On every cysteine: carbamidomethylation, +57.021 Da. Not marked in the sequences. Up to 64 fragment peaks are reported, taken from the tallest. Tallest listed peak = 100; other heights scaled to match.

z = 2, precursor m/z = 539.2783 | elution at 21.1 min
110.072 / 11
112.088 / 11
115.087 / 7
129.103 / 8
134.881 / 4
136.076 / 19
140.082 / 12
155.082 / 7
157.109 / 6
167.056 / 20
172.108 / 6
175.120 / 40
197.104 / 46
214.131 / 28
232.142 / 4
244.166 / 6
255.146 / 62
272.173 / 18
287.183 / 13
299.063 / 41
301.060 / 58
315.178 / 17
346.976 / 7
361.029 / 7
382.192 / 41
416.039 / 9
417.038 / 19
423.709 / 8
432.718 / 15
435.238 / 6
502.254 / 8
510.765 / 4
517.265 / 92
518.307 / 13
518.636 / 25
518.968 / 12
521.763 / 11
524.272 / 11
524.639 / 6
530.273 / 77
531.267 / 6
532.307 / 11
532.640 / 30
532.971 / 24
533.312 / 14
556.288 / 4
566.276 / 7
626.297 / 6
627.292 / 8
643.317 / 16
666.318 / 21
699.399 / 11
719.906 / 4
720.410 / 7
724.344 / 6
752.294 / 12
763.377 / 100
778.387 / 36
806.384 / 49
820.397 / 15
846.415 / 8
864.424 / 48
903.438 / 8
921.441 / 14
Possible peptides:
#1 GRTPGSSYPR (secure)
Elemental formula: C45H72N16O15
Calculated mass: 1076.5363 Da
Cleavages seen: 8 of 9
Peak annotations:
110.072 / 11 = ?
112.088 / 11 = R-17 immonium
115.087 / 7 = ?
129.103 / 8 = ?
134.881 / 4 = ?
136.076 / 19 = Y immonium
140.082 / 12 = ?
155.082 / 7 = int. PG
157.109 / 6 = y1-18
167.056 / 20 = ?
172.108 / 6 = ?
175.120 / 40 = y1
197.104 / 46 = b2-17
214.131 / 28 = b2
232.142 / 4 = ?
244.166 / 6 = ?
255.146 / 62 = y2-17
272.173 / 18 = y2
287.183 / 13 = a3
299.063 / 41 = ?
301.060 / 58 = ?
315.178 / 17 = b3
346.976 / 7 = ?
361.029 / 7 = ?
382.192 / 41 = y7^2
416.039 / 9 = ?
417.038 / 19 = ?
423.709 / 8 = y8-18^2
432.718 / 15 = y8^2
435.238 / 6 = y3
502.254 / 8 = y9-17^2
510.765 / 4 = y9^2
517.265 / 92 = ?
518.307 / 13 = ?
518.636 / 25 = ?
518.968 / 12 = ?
521.763 / 11 = ?
524.272 / 11 = ?
524.639 / 6 = ?
530.273 / 77 = precursor-18^2
531.267 / 6 = ?
532.307 / 11 = ?
532.640 / 30 = ?
532.971 / 24 = ?
533.312 / 14 = ?
556.288 / 4 = b6
566.276 / 7 = ?
626.297 / 6 = b7-17
627.292 / 8 = ?
643.317 / 16 = b7
666.318 / 21 = y6
699.399 / 11 = ?
719.906 / 4 = ?
720.410 / 7 = ?
724.344 / 6 = ?
752.294 / 12 = ?
763.377 / 100 = y7
778.387 / 36 = a8
806.384 / 49 = b8
820.397 / 15 = ?
846.415 / 8 = y8-18
864.424 / 48 = y8
903.438 / 8 = b9
921.441 / 14 = ?

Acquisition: This one is from Homo sapiens. Digested with trypsin. The spectra were recorded with HCD fragmentation.